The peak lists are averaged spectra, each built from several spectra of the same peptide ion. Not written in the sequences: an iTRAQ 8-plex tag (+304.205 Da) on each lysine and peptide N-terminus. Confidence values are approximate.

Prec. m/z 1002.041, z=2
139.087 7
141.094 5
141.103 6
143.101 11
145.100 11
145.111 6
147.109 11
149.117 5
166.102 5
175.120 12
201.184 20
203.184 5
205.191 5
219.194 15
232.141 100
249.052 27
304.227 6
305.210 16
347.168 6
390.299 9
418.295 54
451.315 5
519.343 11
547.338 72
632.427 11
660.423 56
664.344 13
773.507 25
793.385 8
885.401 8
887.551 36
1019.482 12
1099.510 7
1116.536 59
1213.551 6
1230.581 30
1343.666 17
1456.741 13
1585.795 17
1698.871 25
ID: LELINPPEEAFVDGR
How sure: 99%
Theoretical neutral mass: 2002.0678 Da
Matched intensity: 76%
Bond coverage: 11 of 14
Assigned peaks:
y1 +R 175.12
y2 +G 232.14
y3 +D 347.17
y6 +AFV 664.34
y7 +E 793.39
y9 +PE 1019.48
y10 +P 1116.54
y11 +N 1230.58
y12 +I 1343.67
y13 +L 1456.74
y14 +E 1585.80
b1 +L 418.30
b2 +E 547.34
b3 +L 660.42
b4 +I 773.51
b5 +N 887.55
y10-NH3 1099.51
y11-NH3 1213.55
a1 390.30
a2 519.34
a3 632.43
whole tag 305.21

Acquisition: In terms of species, the sample is from Escherichia coli. Fragmented by HCD.